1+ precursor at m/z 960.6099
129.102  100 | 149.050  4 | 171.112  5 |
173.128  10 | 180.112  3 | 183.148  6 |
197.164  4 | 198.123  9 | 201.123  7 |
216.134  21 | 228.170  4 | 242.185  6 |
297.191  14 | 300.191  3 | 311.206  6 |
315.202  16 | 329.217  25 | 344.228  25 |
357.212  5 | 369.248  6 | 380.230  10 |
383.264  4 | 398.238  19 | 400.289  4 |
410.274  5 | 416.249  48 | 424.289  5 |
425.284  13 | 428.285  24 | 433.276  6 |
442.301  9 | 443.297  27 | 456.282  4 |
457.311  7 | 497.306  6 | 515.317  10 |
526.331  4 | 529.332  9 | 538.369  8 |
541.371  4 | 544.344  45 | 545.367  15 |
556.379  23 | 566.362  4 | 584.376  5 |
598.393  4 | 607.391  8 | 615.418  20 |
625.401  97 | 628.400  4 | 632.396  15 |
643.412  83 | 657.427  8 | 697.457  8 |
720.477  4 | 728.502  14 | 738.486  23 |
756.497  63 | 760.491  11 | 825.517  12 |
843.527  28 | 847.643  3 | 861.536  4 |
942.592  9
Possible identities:
#1 SLKSKVLSV (very high, 99%)
PTMs: none; Formula: C43H81N11O13; Error: +1.1 ppm; Backbone bonds with an ion: 7 of 8; Source protein: N-alpha-acetyltransferase 30 (NAA30, Q147X3); Location: 100-108; Measured neutral mass: 959.603 Da; Residues the ladder does not order: S1-L2
Fragment ions: 625.401: b6-H2O, 643.412: b6, 756.497: b7, 416.249: b4, 544.344: b5, 843.527: b8, 443.297: KSKV internal, 344.228: KSK internal, 329.217: b3, 428.285: SKVL internal, 738.486: b7-H2O, 216.134: KS internal, 615.418: a6, 398.238: b4-H2O, 315.202: SKV internal, 545.367: y5, 632.396: y6, 728.502: a7, 297.191: SKV-H2O internal, 825.517: b8-H2O, 760.491: y7, 173.128: a2, 942.592: precursor-H2O, 198.123: KS-H2O internal, 201.123: b2, 457.311: LKSK internal, 242.185: LK internal, 228.170: KV internal, 526.331: b5-H2O, 300.191: y3-H2O

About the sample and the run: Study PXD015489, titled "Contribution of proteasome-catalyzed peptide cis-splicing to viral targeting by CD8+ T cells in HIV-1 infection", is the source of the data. Material from Homo sapiens was analysed. The study asks whether proteasome-catalyzed peptide cis-splicing generates HLA class I-bound HIV-1 epitopes on infected cells. HLA-I peptides were immunoprecipitated from HIV-1-infected and uninfected human cell lines (C8166 T cells and CD4.221 single HLA allele transfectants) and sequenced de novo by LC-MS/MS to find spliced viral peptides. Experimental condition: strain: C8166; material: T cell line cells; treatment: uninfected; extract: HLA class I-bound peptides (W6/32 immunoprecipitation). No protease was used to prepare these peptides. Analysis was carried out on Orbitrap Fusion Lumos.